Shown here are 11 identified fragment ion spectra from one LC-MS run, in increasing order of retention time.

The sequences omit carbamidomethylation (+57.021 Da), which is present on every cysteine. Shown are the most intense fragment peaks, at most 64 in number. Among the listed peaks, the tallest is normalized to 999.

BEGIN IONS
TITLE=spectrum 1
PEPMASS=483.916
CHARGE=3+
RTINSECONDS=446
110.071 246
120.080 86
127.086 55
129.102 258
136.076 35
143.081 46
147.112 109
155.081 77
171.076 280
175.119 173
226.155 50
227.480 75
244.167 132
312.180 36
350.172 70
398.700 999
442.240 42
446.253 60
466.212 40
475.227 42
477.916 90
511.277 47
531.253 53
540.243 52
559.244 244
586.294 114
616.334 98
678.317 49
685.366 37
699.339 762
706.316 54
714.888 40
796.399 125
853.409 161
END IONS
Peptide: RSEGEFKDEKPK
Estimated probability: 0.99
Modifications: none
Bond coverage: 6 of 11
Protein's organism: Bos taurus
Peak identities: y(1)-H2O = 129.102, b(5) = 559.244, y(2) = 244.167, y(1) = 147.112, y(5) = 616.334, prec-H2O³⁺ = 477.916, imm(F) = 120.080, y(7)²⁺ = 446.253, b(6) = 706.316, a(5) = 531.253, y(2)-H2O = 226.155, b(8)²⁺ = 475.227, b(8)-H2O²⁺ = 466.212

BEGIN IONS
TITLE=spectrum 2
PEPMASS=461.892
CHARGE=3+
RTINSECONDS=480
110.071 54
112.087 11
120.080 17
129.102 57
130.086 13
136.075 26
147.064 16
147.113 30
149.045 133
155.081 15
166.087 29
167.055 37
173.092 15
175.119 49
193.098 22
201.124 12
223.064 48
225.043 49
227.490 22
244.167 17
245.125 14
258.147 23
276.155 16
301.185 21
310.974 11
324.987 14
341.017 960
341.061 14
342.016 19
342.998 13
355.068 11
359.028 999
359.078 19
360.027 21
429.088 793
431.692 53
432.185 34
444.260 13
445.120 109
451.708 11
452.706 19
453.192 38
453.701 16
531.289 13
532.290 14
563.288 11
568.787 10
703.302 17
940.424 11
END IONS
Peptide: KSDLYEEKDEK
Estimated probability: 0.90
Modifications: none
Bond coverage: 4 of 10
Protein's organism: Bos taurus
Peak identities: y(1)-H2O = 129.102, y(1) = 147.113, b(3)²⁺ = 166.087, imm(Y) = 136.075, y(2)-H2O = 258.147, y(2) = 276.155, y(1)-NH3 = 130.086, y(7) = 940.424

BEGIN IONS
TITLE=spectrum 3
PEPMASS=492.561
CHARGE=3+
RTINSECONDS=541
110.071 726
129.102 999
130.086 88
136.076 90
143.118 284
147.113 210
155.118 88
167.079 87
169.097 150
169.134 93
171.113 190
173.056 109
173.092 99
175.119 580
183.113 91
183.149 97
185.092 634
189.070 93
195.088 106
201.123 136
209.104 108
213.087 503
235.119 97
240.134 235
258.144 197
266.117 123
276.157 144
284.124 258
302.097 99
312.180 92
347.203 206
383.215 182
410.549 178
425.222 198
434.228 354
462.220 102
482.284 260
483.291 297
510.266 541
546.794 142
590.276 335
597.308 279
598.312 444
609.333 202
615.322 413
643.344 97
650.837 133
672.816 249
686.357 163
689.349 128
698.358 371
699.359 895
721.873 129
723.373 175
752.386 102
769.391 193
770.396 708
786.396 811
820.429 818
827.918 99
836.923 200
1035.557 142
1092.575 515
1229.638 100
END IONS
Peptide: MGDEEKPVGAGEEK
Estimated probability: 0.90
Modifications: none
Bond coverage: 8 of 13
Protein's organism: Bos taurus
Peak identities: y(1)-H2O = 129.102, y(8) = 786.396, y(6) = 590.276, y(13)²⁺ = 672.816, y(1) = 147.113, y(2)-H2O = 258.144, y(2) = 276.157, y(7) = 689.349, y(4) = 462.220, b(2) = 189.070, y(1)-NH3 = 130.086
Likely co-fragmented peptide: KAVETAAAHGSKPNVYATR, 4+, precursor 493.52. Ions: y(1) = 175.119, y(3) = 347.203, y(4) = 510.266, y(5) = 609.333, y(7) = 820.429, y(9) = 1035.557, y(10) = 1092.575, y(11) = 1229.638

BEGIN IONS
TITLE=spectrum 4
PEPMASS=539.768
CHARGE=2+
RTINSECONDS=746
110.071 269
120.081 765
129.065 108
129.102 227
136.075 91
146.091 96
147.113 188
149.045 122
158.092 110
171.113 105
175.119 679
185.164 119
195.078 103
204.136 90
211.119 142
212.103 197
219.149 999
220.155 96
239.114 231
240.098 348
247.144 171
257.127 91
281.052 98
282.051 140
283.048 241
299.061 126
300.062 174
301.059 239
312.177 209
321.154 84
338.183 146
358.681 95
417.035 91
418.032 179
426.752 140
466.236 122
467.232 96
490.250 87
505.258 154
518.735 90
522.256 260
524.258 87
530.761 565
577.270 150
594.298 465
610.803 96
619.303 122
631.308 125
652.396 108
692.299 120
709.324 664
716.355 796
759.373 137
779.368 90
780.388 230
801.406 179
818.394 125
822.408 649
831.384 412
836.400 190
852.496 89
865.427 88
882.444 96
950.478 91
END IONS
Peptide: QQLDQQYR
Estimated probability: 0.99
Modifications: none
Bond coverage: 7 of 7
Protein's organism: Bos taurus
Peak identities: y(1) = 175.119, y(5) = 709.324, y(6) = 822.408, prec-H2O²⁺ = 530.761, y(4) = 594.298, b(2)-NH3 = 240.098, b(2)-H2O = 239.114, y(4)-NH3 = 577.270, y(2) = 338.183, y(3) = 466.236, y(5)-NH3 = 692.299, y(1)-NH3 = 158.092, b(4)-H2O = 467.232, b(2) = 257.127, y(7) = 950.478, imm(Y) = 136.075, y(2)-NH3 = 321.154

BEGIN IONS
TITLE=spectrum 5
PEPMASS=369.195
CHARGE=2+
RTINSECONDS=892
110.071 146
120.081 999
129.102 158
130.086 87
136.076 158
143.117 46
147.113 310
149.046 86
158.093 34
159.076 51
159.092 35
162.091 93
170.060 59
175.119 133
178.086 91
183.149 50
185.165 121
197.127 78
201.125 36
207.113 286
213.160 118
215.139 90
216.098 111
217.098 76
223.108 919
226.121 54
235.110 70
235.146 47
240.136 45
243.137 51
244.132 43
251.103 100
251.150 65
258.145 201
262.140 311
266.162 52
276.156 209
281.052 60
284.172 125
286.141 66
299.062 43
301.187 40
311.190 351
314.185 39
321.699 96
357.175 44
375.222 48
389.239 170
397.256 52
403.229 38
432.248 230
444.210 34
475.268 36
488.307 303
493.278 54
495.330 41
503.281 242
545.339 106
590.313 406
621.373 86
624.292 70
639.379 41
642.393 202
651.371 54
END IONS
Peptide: FSAGLDK
Estimated probability: 0.99
Modifications: none
Bond coverage: 6 of 6
Protein's organism: Bos taurus
Peak identities: imm(F) = 120.081, y(6) = 590.313, y(2) = 262.140, y(1) = 147.113, a(2) = 207.113, y(5) = 503.281, y(4) = 432.248, y(1)-H2O = 129.102, internal SAG = 216.098, y(1)-NH3 = 130.086, b(2)-H2O = 217.098, b(2) = 235.110, internal GLD = 286.141, y(5)-H2O²⁺ = 243.137, y(3) = 375.222, internal AGLD = 357.175, y(2)-H2O = 244.132

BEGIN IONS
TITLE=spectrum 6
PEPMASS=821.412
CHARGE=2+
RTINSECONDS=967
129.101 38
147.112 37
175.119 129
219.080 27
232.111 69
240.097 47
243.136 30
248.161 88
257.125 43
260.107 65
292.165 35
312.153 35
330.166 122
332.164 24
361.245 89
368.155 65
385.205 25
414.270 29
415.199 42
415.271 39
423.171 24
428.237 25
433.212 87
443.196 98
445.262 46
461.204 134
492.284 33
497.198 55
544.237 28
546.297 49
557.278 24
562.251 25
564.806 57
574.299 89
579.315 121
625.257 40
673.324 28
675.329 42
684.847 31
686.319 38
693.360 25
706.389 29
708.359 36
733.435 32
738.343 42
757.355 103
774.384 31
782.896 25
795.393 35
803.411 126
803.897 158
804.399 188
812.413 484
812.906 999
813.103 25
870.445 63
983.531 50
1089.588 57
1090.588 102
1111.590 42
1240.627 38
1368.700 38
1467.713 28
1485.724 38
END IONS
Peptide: QQQEQLLAEENRR
Estimated probability: 0.90
Modifications: none
Bond coverage: 6 of 12
Protein's organism: Bos taurus
Peak identities: prec-NH3²⁺ = 812.906, prec-H2O²⁺ = 812.413, y(1) = 175.119, y(6)-NH3 = 757.355, y(4) = 574.299, b(3)-NH3 = 368.155, y(7)-NH3 = 870.445, y(9)²⁺ = 564.806, b(4)-NH3 = 497.198, y(8)-NH3 = 983.531, b(2)-NH3 = 240.097, y(3) = 445.262, b(2) = 257.125, y(9)-NH3 = 1111.590, b(6)-NH3 = 738.343, b(5)-NH3 = 625.257, y(11)-NH3 = 1368.700, y(10)-NH3 = 1240.627, y(5)-NH3 = 686.319, y(11)-NH3²⁺ = 684.847, y(6) = 774.384, b(12) = 1467.713, y(3)-NH3 = 428.237, y(11)²⁺ = 693.360, y(4)-NH3 = 557.278

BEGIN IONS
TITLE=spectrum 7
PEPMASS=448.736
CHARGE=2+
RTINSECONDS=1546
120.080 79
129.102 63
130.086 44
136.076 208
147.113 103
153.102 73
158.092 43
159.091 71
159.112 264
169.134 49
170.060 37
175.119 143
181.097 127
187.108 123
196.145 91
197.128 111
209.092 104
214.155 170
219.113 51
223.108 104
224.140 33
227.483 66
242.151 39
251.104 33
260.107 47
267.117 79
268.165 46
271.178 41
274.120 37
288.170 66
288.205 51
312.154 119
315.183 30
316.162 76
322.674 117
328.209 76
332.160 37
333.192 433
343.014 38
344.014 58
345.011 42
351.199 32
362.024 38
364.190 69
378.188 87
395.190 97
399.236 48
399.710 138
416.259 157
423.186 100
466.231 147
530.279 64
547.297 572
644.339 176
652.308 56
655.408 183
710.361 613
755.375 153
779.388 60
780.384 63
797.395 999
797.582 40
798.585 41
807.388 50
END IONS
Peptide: VSYMQLR
Estimated probability: 0.99
Modifications: none
Bond coverage: 6 of 6
Protein's organism: Bos taurus
Peak identities: y(6) = 797.395, y(5) = 710.361, y(4) = 547.297, a(2) = 159.112, imm(Y) = 136.076, internal QL-CO = 214.155, y(3) = 416.259, y(1) = 175.119, b(2) = 187.108, internal SY-CO = 223.108, y(4)-NH3 = 530.279, y(6)-NH3 = 780.384, y(6)-H2O = 779.388, y(2) = 288.205, y(3)-NH3 = 399.236, internal MQ = 260.107, y(1)-NH3 = 158.092, y(2)-NH3 = 271.178, internal QL = 242.151, b(3)-H2O = 332.160, internal SY = 251.104

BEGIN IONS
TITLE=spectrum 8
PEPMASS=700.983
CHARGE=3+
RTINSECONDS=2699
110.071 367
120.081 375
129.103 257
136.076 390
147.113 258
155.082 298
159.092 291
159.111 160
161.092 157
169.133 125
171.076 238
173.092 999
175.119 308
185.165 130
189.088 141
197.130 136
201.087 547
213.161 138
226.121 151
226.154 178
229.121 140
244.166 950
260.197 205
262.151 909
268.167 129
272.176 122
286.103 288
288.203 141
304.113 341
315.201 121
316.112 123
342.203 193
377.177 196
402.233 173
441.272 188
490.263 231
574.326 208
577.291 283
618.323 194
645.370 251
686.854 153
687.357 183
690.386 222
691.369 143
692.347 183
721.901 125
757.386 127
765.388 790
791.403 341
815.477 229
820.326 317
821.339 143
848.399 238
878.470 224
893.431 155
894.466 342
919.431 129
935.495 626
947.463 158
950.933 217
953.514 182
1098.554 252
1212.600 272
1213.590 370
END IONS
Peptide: AEDSGEYHCVYQFLSAPK
Estimated probability: 0.90
Modifications: only the fixed ones
Bond coverage: 8 of 17
Protein's organism: Bos taurus
Peak identities: a(2) = 173.092, y(2) = 244.166, y(8)-H2O = 935.495, b(2) = 201.087, imm(Y) = 136.076, imm(F) = 120.081, imm(H) = 110.071, y(10) = 1212.600, y(1) = 147.113, y(1)-H2O = 129.103, y(6)-NH3 = 645.370, y(16)²⁺ = 950.933, y(8) = 953.514, y(2)-H2O = 226.154, y(4) = 402.233, y(15)²⁺ = 893.431, b(3) = 316.112, y(3) = 315.201

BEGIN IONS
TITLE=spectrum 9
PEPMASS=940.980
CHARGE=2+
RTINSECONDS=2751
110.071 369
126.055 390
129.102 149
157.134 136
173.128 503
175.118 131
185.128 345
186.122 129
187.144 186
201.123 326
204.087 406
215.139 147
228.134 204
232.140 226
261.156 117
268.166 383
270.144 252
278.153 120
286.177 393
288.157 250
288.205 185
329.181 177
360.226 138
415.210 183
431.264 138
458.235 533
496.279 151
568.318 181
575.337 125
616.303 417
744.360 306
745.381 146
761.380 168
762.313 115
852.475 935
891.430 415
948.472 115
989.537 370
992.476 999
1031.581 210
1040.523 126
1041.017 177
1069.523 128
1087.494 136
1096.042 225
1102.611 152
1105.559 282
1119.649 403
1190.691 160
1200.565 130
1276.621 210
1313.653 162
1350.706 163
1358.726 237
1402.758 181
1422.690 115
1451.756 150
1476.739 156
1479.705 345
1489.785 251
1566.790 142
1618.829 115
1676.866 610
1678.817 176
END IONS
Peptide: KWDTCAPEVILHAVGGK
Estimated probability: 0.90
Modifications: only the fixed ones
Bond coverage: 11 of 16
Protein's organism: Bos taurus
Peak identities: y(11) = 1119.649, imm(H) = 110.071, y(6) = 568.318, b(13)²⁺ = 761.380, y(13) = 1350.706, b(11) = 1313.653, y(12) = 1190.691, y(11)-NH3 = 1102.611, y(14) = 1451.756, y(1)-H2O = 129.102, y(15) = 1566.790, y(5) = 431.264, y(4) = 360.226, b(9) = 1087.494, b(10) = 1200.565, y(2)-H2O = 186.122, y(3) = 261.156, b(6) = 762.313
Likely co-fragmented peptide: LATLNVQGQEFESGGSVIHPLNLHMK, 3+, precursor 940.49. Ions: b(2) = 185.128, y(2) = 278.153, b(3) = 286.177, y(3) = 415.210, y(7) = 852.475, y(8) = 989.537, y(13) = 1402.758, y(14) = 1489.785, y(15) = 1618.829

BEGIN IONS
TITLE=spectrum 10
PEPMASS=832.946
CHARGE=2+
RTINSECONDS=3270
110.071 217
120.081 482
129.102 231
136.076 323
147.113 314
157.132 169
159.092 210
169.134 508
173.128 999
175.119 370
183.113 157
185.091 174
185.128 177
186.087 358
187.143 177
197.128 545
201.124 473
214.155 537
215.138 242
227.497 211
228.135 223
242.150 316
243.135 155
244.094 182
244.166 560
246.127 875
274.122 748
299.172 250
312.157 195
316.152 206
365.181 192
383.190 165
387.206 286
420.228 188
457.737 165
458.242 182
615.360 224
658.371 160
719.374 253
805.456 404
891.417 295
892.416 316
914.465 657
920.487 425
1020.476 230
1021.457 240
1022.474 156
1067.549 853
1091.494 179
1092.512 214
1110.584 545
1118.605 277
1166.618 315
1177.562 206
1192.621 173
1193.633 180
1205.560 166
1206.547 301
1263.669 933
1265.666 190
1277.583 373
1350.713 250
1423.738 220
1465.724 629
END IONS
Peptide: QLSAFGEYVAEILPK
Estimated probability: 0.90
Modifications: none
Bond coverage: 5 of 14
Protein's organism: Bos taurus
Peak identities: y(2) = 244.166, a(2) = 214.155, imm(F) = 120.081, imm(Y) = 136.076, b(2) = 242.150, y(1) = 147.113, y(10) = 1118.605, y(1)-H2O = 129.102, y(13) = 1423.738, b(11)-H2O = 1177.562, b(3)-NH3 = 312.157, y(11) = 1265.666, b(4)-NH3 = 383.190

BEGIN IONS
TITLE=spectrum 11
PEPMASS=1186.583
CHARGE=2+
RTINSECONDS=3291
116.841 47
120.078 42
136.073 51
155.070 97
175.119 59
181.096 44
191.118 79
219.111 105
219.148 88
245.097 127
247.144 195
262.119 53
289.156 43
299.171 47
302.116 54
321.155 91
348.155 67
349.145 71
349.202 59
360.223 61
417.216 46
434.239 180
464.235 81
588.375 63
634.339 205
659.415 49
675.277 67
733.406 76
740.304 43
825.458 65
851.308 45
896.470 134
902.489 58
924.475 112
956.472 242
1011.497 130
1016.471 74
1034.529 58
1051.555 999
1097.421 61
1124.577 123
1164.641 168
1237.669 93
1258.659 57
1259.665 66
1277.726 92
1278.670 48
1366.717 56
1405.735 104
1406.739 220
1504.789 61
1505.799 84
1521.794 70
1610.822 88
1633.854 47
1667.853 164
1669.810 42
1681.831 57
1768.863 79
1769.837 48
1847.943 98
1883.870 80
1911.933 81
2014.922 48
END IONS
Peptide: AFEFNMQVFNELDQAGSLLAK
Estimated probability: 0.90
Modifications: none
Bond coverage: 9 of 20
Protein's organism: Bos taurus
Peak identities: b(2) = 219.111, y(13) = 1405.735, y(14) 13C = 1505.799, a(2) = 191.118, b(3) = 348.155, y(12) 13C = 1259.665, y(6) = 588.375, y(14) = 1504.789, y(9) = 902.489, y(12) = 1258.659, y(7) = 659.415, b(6) = 740.304, imm(F) = 120.078

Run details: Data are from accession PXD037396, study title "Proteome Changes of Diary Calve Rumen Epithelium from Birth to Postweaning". The sample comes from Bos taurus. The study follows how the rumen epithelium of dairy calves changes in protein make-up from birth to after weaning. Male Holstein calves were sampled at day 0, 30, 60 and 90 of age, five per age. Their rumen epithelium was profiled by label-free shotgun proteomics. Conditions of this sample: strain: Holstein; material: rumen epithelium. Digestion protease: trypsin. Mass spectrometer Q Exactive HF, fragmentation HCD.